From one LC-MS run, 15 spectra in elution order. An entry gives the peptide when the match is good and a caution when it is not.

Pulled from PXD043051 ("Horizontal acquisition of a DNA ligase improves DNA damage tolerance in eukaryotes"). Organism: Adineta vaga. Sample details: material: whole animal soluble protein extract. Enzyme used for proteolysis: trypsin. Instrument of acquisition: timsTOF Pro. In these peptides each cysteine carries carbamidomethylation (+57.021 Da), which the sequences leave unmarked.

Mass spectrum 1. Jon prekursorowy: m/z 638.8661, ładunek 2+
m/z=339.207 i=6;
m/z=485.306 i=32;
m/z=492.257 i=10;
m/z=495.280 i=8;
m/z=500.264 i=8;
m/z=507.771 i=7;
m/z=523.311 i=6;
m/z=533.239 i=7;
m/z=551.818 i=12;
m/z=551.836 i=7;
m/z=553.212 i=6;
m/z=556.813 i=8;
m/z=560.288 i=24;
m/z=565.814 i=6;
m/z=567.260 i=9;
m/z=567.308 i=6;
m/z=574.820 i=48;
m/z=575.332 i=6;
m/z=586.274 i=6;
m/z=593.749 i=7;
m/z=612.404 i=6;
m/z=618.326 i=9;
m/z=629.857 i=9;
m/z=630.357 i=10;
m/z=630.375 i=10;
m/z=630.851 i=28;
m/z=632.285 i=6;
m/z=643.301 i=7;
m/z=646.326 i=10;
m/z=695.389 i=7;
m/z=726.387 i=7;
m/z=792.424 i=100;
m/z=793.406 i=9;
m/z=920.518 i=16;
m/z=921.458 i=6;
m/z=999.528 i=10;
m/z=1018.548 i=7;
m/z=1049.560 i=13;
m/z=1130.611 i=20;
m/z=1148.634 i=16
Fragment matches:
* 567.308 = y5
* 792.424 = y7
* 920.518 = y8
* 1049.560 = y9
* 1148.634 = y10
* 574.820 = y10^2
* 485.306 = b4
* 1130.611 = b10
* 565.814 = b10^2
* 339.207 = b3-H2O
* 999.528 = b9-H2O
* 500.264 = b9-H2O^2
* 556.813 = b10-H2O^2
* 629.857 = prec-H2O^2
* 630.357 = prec-NH3^2
Best hit: KVEKPQGSYIK, probability 0.99
PTMs: none

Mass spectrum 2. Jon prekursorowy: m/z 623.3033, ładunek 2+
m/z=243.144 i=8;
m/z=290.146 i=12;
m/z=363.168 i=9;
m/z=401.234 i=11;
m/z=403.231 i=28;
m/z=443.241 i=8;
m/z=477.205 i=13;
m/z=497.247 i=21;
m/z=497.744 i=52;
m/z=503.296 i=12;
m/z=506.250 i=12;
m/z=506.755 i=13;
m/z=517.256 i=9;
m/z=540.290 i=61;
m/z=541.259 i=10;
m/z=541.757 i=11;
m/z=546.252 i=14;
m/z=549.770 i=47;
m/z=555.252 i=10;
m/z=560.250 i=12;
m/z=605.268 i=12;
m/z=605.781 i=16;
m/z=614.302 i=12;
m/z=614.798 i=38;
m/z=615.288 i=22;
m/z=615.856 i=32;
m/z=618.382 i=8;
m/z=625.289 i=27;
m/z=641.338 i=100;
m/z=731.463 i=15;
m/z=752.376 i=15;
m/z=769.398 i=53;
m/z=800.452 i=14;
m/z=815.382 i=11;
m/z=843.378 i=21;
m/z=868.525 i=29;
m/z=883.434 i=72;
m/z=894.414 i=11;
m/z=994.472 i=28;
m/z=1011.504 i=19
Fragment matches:
* 290.146 = y2
* 403.231 = y3
* 540.290 = y4
* 641.338 = y5
* 769.398 = y6
* 883.434 = y7
* 1011.504 = y8
* 506.250 = y8^2
* 549.770 = y9^2
* 363.168 = b3
* 477.205 = b4
* 605.268 = b5
* 843.378 = b7
* 752.376 = y6-NH3
* 994.472 = y8-NH3
* 497.247 = y8-H2O^2
* 497.744 = y8-NH3^2
* 541.259 = y9-NH3^2
* 815.382 = a7
* 614.302 = prec-H2O^2
* 506.755 = y8^2 isotope
* 541.757 = y9-NH3^2 isotope
Best hit: FSQNQTHLDR, probability 0.99
PTMs: none

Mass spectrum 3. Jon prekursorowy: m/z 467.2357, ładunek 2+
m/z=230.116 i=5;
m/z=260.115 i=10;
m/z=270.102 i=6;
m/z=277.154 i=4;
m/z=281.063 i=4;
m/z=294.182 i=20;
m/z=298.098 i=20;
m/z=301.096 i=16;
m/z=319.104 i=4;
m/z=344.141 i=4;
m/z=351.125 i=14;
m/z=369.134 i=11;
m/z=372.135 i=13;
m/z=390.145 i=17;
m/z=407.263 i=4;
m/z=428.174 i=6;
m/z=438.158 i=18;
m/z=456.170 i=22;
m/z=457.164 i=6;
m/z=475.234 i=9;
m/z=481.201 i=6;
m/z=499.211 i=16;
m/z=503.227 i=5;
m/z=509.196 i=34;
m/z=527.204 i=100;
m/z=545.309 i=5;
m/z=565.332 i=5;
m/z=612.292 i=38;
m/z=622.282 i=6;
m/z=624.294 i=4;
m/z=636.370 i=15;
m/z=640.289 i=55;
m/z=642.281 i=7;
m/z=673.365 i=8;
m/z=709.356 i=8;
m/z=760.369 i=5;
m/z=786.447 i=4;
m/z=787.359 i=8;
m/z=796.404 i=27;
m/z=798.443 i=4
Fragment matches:
* 294.182 = y2
* 407.263 = y3
* 565.332 = y5
* 636.370 = y6
* 796.404 = y7
* 298.098 = b2
* 369.134 = b3
* 456.170 = b4
* 527.204 = b5
* 640.289 = b6
* 787.359 = b7
* 277.154 = y2-NH3
* 351.125 = b3-H2O
* 438.158 = b4-H2O
* 509.196 = b5-H2O
* 622.282 = b6-H2O
* 270.102 = a2
* 428.174 = a4
* 499.211 = a5
* 612.292 = a6
* 230.116 = ASA internal
* 390.145 = CASA internal
Best hit: HCASAIFK, probability 0.99
PTMs: only the fixed ones

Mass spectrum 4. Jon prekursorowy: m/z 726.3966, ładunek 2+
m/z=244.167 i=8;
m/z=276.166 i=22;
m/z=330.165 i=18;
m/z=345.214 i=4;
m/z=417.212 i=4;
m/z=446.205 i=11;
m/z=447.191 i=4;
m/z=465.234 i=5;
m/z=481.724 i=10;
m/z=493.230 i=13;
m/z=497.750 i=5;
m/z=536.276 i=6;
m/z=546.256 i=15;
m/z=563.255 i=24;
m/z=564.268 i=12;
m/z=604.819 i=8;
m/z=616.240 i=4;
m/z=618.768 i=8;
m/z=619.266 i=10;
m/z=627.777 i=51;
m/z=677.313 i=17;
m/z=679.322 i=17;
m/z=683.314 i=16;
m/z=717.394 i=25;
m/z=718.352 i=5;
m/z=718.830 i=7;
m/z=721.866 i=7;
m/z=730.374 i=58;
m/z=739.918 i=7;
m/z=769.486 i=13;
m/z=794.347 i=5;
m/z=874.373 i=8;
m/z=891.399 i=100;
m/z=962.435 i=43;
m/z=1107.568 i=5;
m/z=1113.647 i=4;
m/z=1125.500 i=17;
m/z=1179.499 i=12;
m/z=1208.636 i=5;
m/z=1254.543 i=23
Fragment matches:
* 244.167 = y2
* 345.214 = y3
* 769.486 = y7
* 1113.647 = y10
* 683.314 = b6
* 497.750 = b9^2
* 1107.568 = b10
* 1208.636 = b11
* 604.819 = b11^2
* 717.394 = prec-H2O^2
Best hit: HSNKTDPTILTPK, probability 0.90
PTMs: none

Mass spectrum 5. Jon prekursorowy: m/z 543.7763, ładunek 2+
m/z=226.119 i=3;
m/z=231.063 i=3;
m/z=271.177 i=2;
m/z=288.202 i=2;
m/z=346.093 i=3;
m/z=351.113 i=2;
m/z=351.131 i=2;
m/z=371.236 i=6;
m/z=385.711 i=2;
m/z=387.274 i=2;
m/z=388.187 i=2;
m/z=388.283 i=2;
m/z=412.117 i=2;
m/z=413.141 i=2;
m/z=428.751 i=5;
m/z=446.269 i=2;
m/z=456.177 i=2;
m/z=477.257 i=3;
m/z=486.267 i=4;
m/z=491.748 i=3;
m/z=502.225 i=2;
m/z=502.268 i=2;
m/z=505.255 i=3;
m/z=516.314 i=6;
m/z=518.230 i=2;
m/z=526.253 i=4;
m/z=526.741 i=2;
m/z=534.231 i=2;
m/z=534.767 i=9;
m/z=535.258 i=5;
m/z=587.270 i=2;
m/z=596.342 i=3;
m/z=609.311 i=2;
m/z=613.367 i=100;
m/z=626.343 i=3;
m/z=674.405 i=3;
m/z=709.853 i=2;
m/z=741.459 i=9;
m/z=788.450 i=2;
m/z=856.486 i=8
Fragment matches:
* 288.202 = y2
* 387.274 = y3
* 516.314 = y4
* 613.367 = y5
* 741.459 = y6
* 371.236 = y6^2
* 856.486 = y7
* 428.751 = y7^2
* 486.267 = y8^2
* 231.063 = b2
* 346.093 = b3
* 271.177 = y2-NH3
* 596.342 = y5-NH3
* 477.257 = y8-H2O^2
* 456.177 = b4-H2O
* 534.767 = prec-H2O^2
* 535.258 = prec-NH3^2
Best hit: DDDKPEVIR, probability 0.99
PTMs: none

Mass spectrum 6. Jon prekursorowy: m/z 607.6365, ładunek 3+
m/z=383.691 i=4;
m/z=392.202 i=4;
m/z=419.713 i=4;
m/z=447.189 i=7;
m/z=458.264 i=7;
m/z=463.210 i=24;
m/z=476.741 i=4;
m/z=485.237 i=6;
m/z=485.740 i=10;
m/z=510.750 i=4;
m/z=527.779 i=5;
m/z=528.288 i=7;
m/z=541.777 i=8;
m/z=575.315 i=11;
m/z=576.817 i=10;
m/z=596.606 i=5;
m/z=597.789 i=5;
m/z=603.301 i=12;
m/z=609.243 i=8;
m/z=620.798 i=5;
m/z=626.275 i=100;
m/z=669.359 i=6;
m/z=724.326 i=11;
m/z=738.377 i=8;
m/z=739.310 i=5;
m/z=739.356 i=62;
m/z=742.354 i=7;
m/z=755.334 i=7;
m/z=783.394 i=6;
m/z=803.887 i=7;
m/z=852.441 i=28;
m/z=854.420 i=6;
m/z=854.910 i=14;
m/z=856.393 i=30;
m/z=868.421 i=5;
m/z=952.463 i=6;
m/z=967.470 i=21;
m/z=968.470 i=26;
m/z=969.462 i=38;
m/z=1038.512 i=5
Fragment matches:
* 463.210 = y3
* 626.275 = y4
* 739.356 = y5
* 852.441 = y6
* 967.470 = y7
* 1038.512 = y8
* 803.887 = y13^2
* 458.264 = b4
* 669.359 = b6
* 783.394 = b7
* 392.202 = b7^2
* 969.462 = b9
* 485.237 = b9^2
* 541.777 = b10^2
* 609.243 = y4-NH3
* 510.750 = y8-H2O^2
* 383.691 = b7-NH3^2
Best hit: ITKDPNNADLLYCQR, probability 0.99
PTMs: only the fixed ones

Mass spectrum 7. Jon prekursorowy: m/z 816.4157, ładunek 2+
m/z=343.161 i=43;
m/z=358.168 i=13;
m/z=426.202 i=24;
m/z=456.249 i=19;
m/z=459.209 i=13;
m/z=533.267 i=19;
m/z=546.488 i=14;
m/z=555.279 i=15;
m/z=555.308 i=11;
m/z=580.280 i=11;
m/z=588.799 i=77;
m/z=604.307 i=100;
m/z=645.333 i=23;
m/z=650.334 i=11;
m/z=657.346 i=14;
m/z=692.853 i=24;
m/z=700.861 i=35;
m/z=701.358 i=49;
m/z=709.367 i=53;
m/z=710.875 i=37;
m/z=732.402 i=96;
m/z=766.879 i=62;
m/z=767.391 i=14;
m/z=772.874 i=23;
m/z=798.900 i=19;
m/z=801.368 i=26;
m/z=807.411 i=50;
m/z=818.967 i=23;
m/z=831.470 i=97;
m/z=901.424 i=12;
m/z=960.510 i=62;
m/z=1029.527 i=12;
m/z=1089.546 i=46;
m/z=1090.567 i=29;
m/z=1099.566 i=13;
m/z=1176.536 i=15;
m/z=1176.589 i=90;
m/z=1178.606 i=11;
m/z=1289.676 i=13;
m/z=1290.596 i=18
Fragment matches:
* 533.267 = y4
* 1089.546 = y9
* 1176.589 = y10
* 588.799 = y10^2
* 1289.676 = y11
* 645.333 = y11^2
* 709.367 = y12^2
* 766.879 = y13^2
* 343.161 = b3
* 456.249 = b4
* 1099.566 = b10
* 580.280 = y10-NH3^2
* 700.861 = y12-NH3^2
* 807.411 = prec-H2O^2
* 701.358 = y12-NH3^2 isotope
Best hit: VDQLSDEAKIETQR, probability 0.85
PTMs: none

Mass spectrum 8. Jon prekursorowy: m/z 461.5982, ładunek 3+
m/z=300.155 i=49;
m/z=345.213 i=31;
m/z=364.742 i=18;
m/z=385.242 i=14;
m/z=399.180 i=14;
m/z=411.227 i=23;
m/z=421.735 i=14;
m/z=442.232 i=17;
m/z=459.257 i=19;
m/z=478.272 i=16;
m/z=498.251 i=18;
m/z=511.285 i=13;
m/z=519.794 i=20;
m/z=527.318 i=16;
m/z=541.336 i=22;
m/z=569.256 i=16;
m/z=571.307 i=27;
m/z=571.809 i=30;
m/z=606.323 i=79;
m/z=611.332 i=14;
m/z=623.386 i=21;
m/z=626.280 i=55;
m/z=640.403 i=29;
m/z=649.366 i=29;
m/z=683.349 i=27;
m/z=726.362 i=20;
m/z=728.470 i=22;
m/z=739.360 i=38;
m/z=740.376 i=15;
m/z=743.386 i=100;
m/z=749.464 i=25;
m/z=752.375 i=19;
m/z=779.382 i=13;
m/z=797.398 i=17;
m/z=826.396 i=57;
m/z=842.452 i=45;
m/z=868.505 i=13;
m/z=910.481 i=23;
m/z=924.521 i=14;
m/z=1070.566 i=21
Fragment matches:
* 345.213 = y3
* 459.257 = y4
* 606.323 = y5
* 743.386 = y6
* 842.452 = y7
* 421.735 = y7^2
* 478.272 = y8^2
* 1070.566 = y9
* 571.307 = y10^2
* 541.336 = b5
* 640.403 = b6
* 924.521 = b8
* 519.794 = b9^2
* 442.232 = y4-NH3
* 726.362 = y6-NH3
* 411.227 = b4-NH3
* 623.386 = b6-NH3
* 511.285 = b9-NH3^2
* 300.155 = LAD internal
* 399.180 = HFN internal
* 498.251 = VHFN internal
* 571.809 = y10^2 isotope
Best hit: KLADIVHFNPTK, probability 0.99
PTMs: none

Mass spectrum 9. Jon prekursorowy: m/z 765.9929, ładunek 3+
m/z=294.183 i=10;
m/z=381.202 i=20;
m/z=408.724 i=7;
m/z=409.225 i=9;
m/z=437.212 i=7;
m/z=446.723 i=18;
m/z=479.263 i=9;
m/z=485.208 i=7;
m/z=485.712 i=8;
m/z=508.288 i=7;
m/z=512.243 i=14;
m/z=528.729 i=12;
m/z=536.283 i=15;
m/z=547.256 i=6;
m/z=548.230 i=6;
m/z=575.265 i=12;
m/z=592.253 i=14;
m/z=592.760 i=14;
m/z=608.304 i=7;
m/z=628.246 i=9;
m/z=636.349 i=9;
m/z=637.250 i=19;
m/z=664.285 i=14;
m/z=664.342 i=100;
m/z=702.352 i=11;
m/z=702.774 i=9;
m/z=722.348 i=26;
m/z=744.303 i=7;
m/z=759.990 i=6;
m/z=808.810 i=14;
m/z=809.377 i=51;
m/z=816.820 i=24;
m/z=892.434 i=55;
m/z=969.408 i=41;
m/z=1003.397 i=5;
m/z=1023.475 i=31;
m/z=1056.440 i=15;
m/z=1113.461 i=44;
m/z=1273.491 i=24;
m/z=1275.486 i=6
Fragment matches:
* 294.183 = y2
* 479.263 = y4
* 608.304 = y5
* 722.348 = y6
* 809.377 = y7
* 969.408 = y8
* 485.208 = y8^2
* 1056.440 = y9
* 528.729 = y9^2
* 1113.461 = y10
* 1273.491 = y11
* 637.250 = y11^2
* 702.774 = y12^2
* 816.820 = y14^2
* 437.212 = b4
* 536.283 = b5
* 664.342 = b6
* 381.202 = b7^2
* 892.434 = b8
* 446.723 = b8^2
* 1023.475 = b9
* 512.243 = b9^2
* 592.253 = b10^2
* 664.285 = b12^2
* 744.303 = b13^2
* 548.230 = y10-H2O^2
* 628.246 = y11-H2O^2
* 508.288 = a5
* 636.349 = a6
* 759.990 = prec-H2O^3
* 485.712 = y8^2 isotope
* 592.760 = b10^2 isotope
Best hit: GLEHVQPMMCGSCSNENAFK, probability 0.99
PTMs: only the fixed ones

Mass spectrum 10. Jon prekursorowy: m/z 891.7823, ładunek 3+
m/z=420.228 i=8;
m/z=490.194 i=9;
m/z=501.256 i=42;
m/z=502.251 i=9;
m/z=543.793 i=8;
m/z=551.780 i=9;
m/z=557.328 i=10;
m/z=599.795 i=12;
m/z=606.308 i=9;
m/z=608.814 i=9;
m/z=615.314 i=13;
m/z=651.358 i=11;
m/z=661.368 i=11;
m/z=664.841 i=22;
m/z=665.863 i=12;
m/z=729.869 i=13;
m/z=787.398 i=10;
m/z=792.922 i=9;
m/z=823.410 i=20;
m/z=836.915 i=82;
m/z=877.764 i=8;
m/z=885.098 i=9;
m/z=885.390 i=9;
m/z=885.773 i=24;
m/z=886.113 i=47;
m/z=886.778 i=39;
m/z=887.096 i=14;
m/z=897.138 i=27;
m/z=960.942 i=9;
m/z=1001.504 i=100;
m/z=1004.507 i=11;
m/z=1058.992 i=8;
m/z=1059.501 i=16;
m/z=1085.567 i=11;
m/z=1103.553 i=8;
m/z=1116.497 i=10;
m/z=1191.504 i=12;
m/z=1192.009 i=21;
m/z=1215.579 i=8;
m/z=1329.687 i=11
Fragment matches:
* 420.228 = y3
* 661.368 = y5
* 1001.504 = y9
* 501.256 = y9^2
* 551.780 = y10^2
* 1058.992 = y20^2
* 557.328 = b5
* 1085.567 = b10
* 615.314 = b12^2
* 664.841 = b13^2
* 836.915 = b16^2
* 599.795 = y11-H2O^2
* 606.308 = b12-H2O^2
* 885.773 = prec-H2O^3
* 886.113 = prec-H2O^3 isotope
* 1059.501 = y20^2 isotope
Best hit: ILDSKPTGCISGVENTPGGEIQWSK, probability 0.90
PTMs: only the fixed ones

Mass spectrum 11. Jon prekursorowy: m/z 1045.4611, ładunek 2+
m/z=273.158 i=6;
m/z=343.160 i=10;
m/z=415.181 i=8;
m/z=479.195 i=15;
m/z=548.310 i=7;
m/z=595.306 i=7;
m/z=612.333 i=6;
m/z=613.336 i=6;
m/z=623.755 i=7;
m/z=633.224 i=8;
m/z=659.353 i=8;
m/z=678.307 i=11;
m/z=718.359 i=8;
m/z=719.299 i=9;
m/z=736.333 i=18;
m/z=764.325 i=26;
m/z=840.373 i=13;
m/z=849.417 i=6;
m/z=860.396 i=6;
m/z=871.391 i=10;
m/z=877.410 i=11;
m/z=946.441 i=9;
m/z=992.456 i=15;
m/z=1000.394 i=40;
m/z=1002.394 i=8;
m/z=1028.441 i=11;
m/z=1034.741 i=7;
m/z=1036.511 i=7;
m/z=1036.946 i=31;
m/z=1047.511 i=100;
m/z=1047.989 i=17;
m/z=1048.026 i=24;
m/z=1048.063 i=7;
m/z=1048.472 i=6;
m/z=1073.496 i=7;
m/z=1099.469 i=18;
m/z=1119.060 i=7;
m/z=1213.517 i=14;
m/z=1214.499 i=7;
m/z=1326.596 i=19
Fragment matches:
* 840.373 = y6
* 1000.394 = y7
* 1099.469 = y8
* 1213.517 = y9
* 1326.596 = y10
* 479.195 = b3
* 764.325 = b6
* 877.410 = b7
* 633.224 = b5-H2O
* 1073.496 = b9-NH3
* 736.333 = a6
* 849.417 = a7
* 1036.946 = prec-NH3^2
* 415.181 = EDGI internal
Best hit: WYEDGILNVCYNCLDR, probability 0.60; else WYEDGIINVCYNCLDR, probability 0.30

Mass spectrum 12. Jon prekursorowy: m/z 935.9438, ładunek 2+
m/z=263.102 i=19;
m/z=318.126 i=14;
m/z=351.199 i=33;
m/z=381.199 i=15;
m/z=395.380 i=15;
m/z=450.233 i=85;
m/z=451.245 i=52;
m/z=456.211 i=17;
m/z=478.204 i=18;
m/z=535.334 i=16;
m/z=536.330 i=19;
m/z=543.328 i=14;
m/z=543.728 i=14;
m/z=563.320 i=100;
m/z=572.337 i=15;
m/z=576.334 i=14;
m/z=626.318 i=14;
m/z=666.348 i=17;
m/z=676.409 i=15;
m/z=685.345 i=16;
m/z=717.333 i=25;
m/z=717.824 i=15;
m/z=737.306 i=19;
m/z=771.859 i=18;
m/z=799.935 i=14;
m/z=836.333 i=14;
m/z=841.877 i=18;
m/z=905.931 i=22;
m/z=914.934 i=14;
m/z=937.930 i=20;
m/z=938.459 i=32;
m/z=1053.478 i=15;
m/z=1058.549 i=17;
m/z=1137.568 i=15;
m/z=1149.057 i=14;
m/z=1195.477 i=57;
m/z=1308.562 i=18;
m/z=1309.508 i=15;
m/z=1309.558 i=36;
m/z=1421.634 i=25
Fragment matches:
* 478.204 = y4
* 737.306 = y6
* 1195.477 = y10
* 1308.562 = y11
* 1421.634 = y12
* 450.233 = b5
* 563.320 = b6
* 676.409 = b7
* 263.102 = b3-NH3
Best hit: (-17.03)-QPAVAIIDDDLCVNCGK, probability 0.90
PTMs: cyclisation to pyroglutamate on the N-terminus

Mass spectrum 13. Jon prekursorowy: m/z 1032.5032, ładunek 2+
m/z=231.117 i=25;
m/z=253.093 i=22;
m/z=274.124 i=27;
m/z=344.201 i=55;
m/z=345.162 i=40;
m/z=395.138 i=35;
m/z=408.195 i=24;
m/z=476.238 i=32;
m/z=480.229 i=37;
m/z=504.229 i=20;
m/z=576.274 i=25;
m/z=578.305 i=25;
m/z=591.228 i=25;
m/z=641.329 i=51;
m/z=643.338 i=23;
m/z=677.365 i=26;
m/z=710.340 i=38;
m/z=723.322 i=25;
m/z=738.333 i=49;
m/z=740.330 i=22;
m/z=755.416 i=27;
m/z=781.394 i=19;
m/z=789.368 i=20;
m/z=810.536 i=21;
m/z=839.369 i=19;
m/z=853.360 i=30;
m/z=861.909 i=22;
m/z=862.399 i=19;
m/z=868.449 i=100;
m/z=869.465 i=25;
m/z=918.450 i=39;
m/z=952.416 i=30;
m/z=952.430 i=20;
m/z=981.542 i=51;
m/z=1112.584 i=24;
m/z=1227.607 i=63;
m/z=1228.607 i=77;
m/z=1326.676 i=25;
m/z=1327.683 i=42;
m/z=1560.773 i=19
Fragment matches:
* 641.329 = y5
* 868.449 = y7
* 981.542 = y8
* 1112.584 = y9
* 1227.607 = y10
* 1326.676 = y11
* 1560.773 = y13
* 231.117 = b2
* 344.201 = b3
* 504.229 = b4
* 738.333 = b6
* 952.430 = b8
* 476.238 = a4
* 710.340 = a6
* 345.162 = LCA internal
* 395.138 = CAY internal
* 1228.607 = y10 isotope
Best hit: MVLCAYVDMLNLEDHIK, probability 0.99
PTMs: only the fixed ones

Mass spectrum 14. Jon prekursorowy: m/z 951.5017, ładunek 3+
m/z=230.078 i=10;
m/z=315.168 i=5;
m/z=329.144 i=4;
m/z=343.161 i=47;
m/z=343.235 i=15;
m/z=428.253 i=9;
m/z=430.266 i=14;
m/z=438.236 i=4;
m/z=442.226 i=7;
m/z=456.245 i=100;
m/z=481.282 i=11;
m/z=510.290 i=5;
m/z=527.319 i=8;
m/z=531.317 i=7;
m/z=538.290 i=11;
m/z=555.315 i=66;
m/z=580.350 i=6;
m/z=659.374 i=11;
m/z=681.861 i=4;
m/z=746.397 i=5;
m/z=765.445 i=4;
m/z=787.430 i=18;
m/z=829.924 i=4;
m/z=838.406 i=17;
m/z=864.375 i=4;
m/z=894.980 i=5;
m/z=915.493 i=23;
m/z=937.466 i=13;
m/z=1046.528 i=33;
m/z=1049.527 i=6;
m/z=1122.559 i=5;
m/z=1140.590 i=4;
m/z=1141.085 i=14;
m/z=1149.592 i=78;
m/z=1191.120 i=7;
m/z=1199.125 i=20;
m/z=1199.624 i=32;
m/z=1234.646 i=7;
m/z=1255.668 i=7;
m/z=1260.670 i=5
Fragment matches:
* 343.235 = y3
* 430.266 = y4
* 531.317 = y5
* 659.374 = y6
* 787.430 = y7
* 915.493 = y8
* 1046.528 = y9
* 1260.670 = y11
* 1149.592 = y21^2
* 1199.125 = y22^2
* 1255.668 = y23^2
* 230.078 = b2
* 343.161 = b3
* 456.245 = b4
* 555.315 = b5
* 765.445 = b7
* 1140.590 = y21-H2O^2
* 1141.085 = y21-NH3^2
* 438.236 = b4-H2O
* 538.290 = b5-NH3
* 315.168 = a3
* 428.253 = a4
* 527.319 = a5
* 1199.624 = y22^2 isotope
Best hit: DNLIVPINGVNQDVTTIMQQQTSPVK, probability 0.99
PTMs: none

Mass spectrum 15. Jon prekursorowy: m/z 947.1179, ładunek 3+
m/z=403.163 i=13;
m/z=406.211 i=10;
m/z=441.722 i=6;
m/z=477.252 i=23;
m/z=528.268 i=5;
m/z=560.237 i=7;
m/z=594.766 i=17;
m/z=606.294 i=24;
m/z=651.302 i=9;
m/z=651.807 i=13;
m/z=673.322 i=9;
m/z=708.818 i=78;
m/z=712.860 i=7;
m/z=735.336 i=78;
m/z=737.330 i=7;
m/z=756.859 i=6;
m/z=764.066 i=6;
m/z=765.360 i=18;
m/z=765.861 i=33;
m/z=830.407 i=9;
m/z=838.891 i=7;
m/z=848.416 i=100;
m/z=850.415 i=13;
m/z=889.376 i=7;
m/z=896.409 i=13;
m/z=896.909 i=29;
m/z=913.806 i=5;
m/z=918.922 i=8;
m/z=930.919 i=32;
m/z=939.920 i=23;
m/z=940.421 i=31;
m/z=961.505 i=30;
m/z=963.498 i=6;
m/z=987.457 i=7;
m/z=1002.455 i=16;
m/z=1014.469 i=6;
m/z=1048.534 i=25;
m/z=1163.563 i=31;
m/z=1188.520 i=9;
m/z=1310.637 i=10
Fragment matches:
* 406.211 = y3
* 477.252 = y4
* 606.294 = y5
* 735.336 = y6
* 848.416 = y7
* 961.505 = y8
* 1048.534 = y9
* 1163.563 = y10
* 1310.637 = y11
* 403.163 = b3
* 889.376 = b6
* 1002.455 = b7
* 1188.520 = b9
* 594.766 = b9^2
* 651.302 = b10^2
* 708.818 = b11^2
* 765.360 = b12^2
* 838.891 = b13^2
* 896.409 = b14^2
* 939.920 = b15^2
* 830.407 = y7-H2O
* 930.919 = b15-H2O^2
* 987.457 = b16-H2O^2
* 651.807 = b10^2 isotope
* 940.421 = b15^2 isotope
Best hit: CELYHWIDALDLFDSILEEACVK, probability 0.99
PTMs: only the fixed ones